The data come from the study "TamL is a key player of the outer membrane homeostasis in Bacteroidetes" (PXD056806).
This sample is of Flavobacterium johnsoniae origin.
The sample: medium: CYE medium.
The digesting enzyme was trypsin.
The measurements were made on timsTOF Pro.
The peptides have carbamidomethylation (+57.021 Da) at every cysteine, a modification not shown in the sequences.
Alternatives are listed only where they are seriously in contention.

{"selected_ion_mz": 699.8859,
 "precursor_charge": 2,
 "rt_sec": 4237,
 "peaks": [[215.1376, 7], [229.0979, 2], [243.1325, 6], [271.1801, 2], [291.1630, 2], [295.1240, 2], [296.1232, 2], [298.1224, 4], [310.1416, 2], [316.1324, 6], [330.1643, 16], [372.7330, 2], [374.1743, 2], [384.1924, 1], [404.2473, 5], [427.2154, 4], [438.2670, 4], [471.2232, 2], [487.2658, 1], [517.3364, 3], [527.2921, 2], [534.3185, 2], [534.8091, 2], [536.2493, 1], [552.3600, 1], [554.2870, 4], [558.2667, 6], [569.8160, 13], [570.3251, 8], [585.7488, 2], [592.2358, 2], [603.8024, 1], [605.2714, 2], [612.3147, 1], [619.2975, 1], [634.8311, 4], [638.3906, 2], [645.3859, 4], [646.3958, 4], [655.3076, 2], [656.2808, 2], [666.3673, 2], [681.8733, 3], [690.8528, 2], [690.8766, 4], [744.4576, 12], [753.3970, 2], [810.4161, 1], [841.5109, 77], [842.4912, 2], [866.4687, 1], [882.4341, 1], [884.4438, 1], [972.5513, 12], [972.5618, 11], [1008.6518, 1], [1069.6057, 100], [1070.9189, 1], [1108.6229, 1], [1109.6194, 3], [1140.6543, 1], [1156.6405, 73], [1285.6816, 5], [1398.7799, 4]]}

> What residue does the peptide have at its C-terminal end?
K = lysine.

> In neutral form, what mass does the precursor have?
Neutral mass: 1397.757 Da; formula: (m/z − 1.00728) × 2.

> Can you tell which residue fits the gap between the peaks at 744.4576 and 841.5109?
The residue mass of proline (P) is 97.0528, which matches the gap of 97.0533.

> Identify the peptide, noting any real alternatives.
IESPMPVQILSGK
Conf.: very strong, 99%

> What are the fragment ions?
{"a2": 215.1376, "internal PM": 229.0979, "b2": 243.1325, "y3": 291.1630, "internal SPM-H2O": 298.1224, "internal SPM": 316.1324, "b3": 330.1643, "y7²⁺": 372.7330, "y4": 404.2473, "b4": 427.2154, "internal PVQI": 438.2670, "y5": 517.3364, "b5": 558.2667, "y11-H2O²⁺": 569.8160, "y12-NH3²⁺": 634.8311, "y6": 645.3859, "b6": 655.3076, "parent-H2O²⁺": 690.8766, "y7": 744.4576, "y8": 841.5109, "b8": 882.4341, "y9": 972.5513, "y10": 1069.6057, "b10": 1108.6229, "y11": 1156.6405, "y12": 1285.6816}

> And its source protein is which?
Outer membrane cobalamin receptor protein (SAMN05444388_10111, A0A1M5FM86), residues 61 to 73 (shared; other genes: 1).

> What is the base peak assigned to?
m/z 1069.6057 is labelled y10, which refers to the last 10 residues (PMPVQILSGK), charge 1+.

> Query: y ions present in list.
y3, y4, y5, y6, y7, y8, y9, y10, y11 and y12.